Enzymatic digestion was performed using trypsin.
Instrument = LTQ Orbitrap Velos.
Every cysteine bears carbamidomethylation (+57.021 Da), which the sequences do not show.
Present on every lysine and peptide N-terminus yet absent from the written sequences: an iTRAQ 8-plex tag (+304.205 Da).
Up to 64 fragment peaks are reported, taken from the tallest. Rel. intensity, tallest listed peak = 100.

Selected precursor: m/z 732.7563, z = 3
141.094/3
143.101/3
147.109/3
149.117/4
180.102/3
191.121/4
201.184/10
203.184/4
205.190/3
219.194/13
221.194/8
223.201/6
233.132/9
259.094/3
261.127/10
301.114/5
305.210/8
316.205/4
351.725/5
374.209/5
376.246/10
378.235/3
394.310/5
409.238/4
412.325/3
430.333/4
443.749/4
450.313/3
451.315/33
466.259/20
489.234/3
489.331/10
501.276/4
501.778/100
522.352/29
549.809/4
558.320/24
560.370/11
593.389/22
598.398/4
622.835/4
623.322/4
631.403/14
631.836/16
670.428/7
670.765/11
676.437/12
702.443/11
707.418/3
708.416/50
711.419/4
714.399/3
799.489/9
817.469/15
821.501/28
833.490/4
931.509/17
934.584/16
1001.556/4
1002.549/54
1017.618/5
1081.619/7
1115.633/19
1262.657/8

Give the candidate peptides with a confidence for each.
#1 ALAAADNALM[+15.9949]LLDAAK	secure, 99%

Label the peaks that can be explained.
{"internal LM[+15.9949]-CO": 233.13, "internal LM[+15.9949]": 261.13, "internal ADN": 301.11, "intact tag": 305.21, "internal LM[+15.9949]L": 374.21, "b1": 376.25, "y1": 451.32, "internal M[+15.9949]LLD": 489.23, "b2": 489.33, "y2": 522.35, "b3": 560.37, "y3": 593.39, "b4": 631.40, "b5": 702.44, "y4": 708.42, "prec-CH4SO+++": 711.42, "b6": 817.47, "y5": 821.50, "b7": 931.51, "y6": 934.58, "b8": 1002.55, "y7-CH4SO": 1017.62, "y7": 1081.62, "b9": 1115.63, "b10": 1262.66}

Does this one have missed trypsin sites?
There are none.